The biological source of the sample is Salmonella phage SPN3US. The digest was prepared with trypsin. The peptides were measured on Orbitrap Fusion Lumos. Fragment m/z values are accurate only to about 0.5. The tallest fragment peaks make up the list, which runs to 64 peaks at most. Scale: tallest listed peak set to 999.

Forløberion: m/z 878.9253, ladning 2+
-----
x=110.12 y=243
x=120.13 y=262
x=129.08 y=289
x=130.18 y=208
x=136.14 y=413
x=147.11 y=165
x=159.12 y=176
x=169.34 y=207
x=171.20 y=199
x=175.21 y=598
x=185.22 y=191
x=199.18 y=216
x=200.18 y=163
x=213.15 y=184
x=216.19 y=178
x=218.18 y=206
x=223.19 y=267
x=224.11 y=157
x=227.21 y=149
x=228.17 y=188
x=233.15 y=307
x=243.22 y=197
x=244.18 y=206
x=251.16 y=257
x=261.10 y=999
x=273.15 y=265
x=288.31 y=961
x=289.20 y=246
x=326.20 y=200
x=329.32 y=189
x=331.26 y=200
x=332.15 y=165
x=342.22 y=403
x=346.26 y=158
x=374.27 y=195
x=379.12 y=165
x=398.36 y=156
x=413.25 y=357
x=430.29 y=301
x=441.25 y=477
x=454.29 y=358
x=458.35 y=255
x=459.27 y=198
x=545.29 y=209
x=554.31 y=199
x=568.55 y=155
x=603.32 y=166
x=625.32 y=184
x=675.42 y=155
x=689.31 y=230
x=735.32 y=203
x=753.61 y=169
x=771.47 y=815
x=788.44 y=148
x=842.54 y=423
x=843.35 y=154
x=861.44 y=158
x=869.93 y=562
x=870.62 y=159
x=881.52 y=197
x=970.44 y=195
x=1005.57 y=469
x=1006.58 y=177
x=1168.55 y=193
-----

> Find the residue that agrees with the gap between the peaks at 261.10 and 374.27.
With a residue mass of 113.08, leucine or isoleucine (L/I) matches the gap of 113.17.

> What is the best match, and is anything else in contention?
MEINTYYAPEDVIAK
Confidence in the match: 99%

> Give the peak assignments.
129.08 -> y1-H2O, 136.14 -> immonium Y, 147.11 -> y1, 218.18 -> y2, 233.15 -> a2, 261.10 -> b2, 331.26 -> y3, 346.26 -> a3, 374.27 -> b3, 430.29 -> y4, 545.29 -> y5, 735.32 -> b6-NH3, 771.47 -> y7, 842.54 -> y8, 843.35 -> y8 M+1, 869.93 -> parent-H2O++, 1005.57 -> y9, 1006.58 -> y9 M+1, 1168.55 -> y10

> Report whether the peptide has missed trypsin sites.
Zero missed sites.

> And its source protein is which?
T4-like DNA polymerase (SPN3US_0044, G5DED7), residues 1 to 15.